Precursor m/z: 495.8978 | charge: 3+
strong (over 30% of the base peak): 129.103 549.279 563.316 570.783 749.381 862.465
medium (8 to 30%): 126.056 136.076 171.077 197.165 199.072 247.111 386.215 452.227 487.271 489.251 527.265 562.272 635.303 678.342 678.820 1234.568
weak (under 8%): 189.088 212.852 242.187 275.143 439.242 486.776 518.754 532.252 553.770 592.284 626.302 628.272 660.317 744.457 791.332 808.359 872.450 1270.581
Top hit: ESESGRYQPGGRY (prob. 99%)
Chemical formula: C62H92N20O23
Calculated monoisotopic mass: 1484.6644 Da
Share of listed intensity explained: 35%
Bonds covered: 6 of 12
Species: Homo sapiens
Residues the ladder does not order: G5-Q8, G10-Y13
Fragment ions:
ion	m/z
imm Y	136.08
a2	189.09
b2-H2O	199.07
y5²⁺	275.14
y4	452.23
y9-NH3²⁺	518.75
y9²⁺	527.27
y5-NH3	532.25
y5	549.28
y10-NH3²⁺	562.27
y10²⁺	570.78
y11-H2O²⁺	626.30
b6-H2O	628.27
y11²⁺	635.30
y6-NH3	660.32
y12²⁺	678.82
b7-H2O	791.33
Apparently also in the isolation window: KLADSSRTL, charge 2, m/z 495.78; its peaks: b2 242.19, y5 563.32, y6 678.34, y7 749.38, y8 862.47

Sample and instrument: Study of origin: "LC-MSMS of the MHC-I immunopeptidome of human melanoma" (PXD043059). Sample organism: Homo sapiens. Conditions of this sample: extract: MHC class I immunoprecipitated peptides. Was there a digestion step? No, the peptides were measured without protease treatment. Which instrument? orbitrap.